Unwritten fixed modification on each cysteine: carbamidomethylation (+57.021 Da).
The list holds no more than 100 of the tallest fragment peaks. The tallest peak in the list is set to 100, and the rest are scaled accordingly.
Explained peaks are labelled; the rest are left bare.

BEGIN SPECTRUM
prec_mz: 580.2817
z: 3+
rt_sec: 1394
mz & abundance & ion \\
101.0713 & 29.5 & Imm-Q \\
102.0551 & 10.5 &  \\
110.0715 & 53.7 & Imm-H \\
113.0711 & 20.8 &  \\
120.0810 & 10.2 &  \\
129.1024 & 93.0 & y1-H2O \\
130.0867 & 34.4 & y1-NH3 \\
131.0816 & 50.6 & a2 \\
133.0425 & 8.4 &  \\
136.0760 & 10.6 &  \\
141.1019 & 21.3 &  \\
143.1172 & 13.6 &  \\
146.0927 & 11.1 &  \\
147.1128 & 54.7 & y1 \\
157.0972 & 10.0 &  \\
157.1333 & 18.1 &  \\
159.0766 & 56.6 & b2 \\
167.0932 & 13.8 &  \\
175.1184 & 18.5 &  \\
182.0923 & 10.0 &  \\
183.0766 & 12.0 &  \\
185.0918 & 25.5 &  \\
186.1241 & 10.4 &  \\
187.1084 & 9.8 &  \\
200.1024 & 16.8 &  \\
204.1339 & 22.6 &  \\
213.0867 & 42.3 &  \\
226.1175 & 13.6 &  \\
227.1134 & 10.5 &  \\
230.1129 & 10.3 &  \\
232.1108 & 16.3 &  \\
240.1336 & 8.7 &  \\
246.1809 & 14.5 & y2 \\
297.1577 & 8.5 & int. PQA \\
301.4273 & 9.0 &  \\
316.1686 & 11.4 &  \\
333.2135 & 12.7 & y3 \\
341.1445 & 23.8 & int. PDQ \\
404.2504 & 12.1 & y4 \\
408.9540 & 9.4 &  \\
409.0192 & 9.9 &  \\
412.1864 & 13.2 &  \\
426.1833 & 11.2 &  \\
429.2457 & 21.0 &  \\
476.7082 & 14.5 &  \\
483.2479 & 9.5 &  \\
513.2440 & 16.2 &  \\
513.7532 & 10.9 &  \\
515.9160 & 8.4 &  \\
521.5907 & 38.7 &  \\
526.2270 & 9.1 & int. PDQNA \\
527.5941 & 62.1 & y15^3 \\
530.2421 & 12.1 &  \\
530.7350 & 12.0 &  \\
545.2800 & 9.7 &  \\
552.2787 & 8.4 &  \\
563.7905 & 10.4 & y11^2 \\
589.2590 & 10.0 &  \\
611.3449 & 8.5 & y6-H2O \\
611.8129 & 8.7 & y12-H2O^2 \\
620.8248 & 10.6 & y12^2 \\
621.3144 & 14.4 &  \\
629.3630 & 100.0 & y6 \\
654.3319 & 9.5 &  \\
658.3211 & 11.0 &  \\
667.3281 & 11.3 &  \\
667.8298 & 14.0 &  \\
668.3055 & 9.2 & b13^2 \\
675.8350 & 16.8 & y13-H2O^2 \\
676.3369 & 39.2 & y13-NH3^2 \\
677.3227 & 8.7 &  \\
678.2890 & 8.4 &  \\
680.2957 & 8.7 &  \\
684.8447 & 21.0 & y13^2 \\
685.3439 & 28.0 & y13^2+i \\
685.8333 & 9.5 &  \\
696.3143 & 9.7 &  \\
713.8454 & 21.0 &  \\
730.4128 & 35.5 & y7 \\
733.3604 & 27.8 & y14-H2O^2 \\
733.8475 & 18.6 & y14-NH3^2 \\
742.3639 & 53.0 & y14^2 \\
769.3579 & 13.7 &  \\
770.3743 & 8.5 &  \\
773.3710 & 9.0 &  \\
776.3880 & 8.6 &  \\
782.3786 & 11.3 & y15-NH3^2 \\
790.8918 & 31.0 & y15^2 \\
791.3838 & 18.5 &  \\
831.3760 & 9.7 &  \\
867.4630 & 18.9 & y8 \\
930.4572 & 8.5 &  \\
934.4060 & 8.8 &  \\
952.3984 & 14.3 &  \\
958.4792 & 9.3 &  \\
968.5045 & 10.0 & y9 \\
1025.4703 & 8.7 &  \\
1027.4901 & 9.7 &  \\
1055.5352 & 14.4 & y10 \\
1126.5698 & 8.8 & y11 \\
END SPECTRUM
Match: ASPDQNASTHTPQASVK (prob. 0.99)
Mods: none | Mass error: -2.8 ppm | Share of listed intensity explained: 54% | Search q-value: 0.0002 | Stretches of unproven order: A1-S2, P12-Q13

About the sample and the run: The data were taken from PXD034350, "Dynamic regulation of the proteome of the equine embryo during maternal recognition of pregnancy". The sample derives from Equus caballus. Conditions of this sample: material: embryo (conceptus). The sample was digested using trypsin. The mass spectrometer used was Q Exactive HF, with HCD as the fragmentation method.